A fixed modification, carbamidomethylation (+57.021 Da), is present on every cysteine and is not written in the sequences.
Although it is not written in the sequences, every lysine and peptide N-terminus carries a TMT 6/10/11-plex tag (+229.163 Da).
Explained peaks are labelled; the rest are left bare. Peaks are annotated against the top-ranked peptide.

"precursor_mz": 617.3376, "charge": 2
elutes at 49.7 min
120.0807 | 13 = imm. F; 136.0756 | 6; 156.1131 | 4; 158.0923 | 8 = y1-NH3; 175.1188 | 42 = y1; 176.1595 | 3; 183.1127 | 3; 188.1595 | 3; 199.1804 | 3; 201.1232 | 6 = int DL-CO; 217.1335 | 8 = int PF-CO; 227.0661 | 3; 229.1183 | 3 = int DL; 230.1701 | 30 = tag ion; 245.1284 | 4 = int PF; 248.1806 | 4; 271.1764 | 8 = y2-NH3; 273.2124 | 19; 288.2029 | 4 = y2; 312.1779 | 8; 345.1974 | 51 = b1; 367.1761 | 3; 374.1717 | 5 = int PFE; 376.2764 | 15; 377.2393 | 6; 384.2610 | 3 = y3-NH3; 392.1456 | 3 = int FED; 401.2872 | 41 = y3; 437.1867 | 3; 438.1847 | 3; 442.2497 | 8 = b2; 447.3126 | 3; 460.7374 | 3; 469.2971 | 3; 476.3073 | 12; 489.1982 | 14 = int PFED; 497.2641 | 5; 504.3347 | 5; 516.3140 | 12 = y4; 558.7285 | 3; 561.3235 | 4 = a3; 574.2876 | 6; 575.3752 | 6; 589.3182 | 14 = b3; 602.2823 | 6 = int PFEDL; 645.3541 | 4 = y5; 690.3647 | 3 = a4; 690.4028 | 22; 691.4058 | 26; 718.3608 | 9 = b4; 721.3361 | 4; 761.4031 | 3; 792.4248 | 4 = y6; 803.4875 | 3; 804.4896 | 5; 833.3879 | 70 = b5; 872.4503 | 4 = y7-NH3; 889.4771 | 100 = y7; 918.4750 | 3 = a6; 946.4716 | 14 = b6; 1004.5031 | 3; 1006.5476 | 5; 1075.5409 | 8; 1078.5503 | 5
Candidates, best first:
1. DPFEDLLR [almost certain, 99%]
Chemical formula: C53[13C]4H89N12[15N]O17
Calculated mass: 1232.6604 Da
Mass error: +0.2 ppm
Explained intensity: 70%
Bonds covered: 7 of 7
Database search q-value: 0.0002
Taxon: Rattus norvegicus
Observed mass: 1232.661 Da
Stretches of unproven order: none

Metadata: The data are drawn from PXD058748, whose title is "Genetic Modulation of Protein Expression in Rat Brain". Sample organism: Rattus norvegicus. Experimental condition: material: whole brain. enzyme=trypsin. Mass spectrometer Orbitrap Fusion, fragmentation HCD.